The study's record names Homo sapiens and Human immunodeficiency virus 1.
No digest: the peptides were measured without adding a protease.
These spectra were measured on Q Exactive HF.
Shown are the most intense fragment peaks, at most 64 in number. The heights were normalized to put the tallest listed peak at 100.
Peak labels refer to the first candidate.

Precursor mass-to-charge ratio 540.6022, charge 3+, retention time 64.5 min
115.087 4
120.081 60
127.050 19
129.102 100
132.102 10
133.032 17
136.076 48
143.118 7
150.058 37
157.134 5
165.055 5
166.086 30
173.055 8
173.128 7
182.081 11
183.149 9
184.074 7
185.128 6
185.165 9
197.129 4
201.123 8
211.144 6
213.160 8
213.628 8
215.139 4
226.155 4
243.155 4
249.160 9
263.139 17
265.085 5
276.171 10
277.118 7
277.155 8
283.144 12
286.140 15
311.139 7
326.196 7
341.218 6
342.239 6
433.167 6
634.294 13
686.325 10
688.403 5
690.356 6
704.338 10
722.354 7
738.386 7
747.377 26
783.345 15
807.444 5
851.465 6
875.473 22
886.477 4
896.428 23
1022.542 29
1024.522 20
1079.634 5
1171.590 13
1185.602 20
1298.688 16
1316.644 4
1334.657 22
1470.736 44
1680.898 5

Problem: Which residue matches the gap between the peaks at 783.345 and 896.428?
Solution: It works out to 113.083, which fits leucine or isoleucine (L/I) (residue mass 113.084).

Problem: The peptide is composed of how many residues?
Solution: Length: 14 residues.

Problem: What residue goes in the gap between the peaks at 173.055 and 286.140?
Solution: Spacing 113.085 -> leucine or isoleucine (L/I), residue mass 113.084.

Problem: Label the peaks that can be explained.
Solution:
mz,ion
150.058,y1 +M
265.085,y2 +D
783.345,y7
896.428,y8 +L
1024.522,y9 +K
1171.590,y10 +F
1334.657,y11 +Y
173.055,b2 +GD
286.140,b3 +I
1298.688,b11
1470.736,b13 +GD
1316.644,y11-H2O
120.081,imm F
136.076,imm Y

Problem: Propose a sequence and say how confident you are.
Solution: {"GDIYFKLFRASGDM": "99%"}

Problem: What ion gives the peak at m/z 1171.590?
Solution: m/z: 1171.590 | Ion: y10 | Description: the last 10 residues (FKLFRASGDM), charge 1+

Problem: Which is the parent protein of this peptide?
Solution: Cation-independent mannose-6-phosphate receptor (IGF2R, P11717, Homo sapiens), residues 2151 to 2164.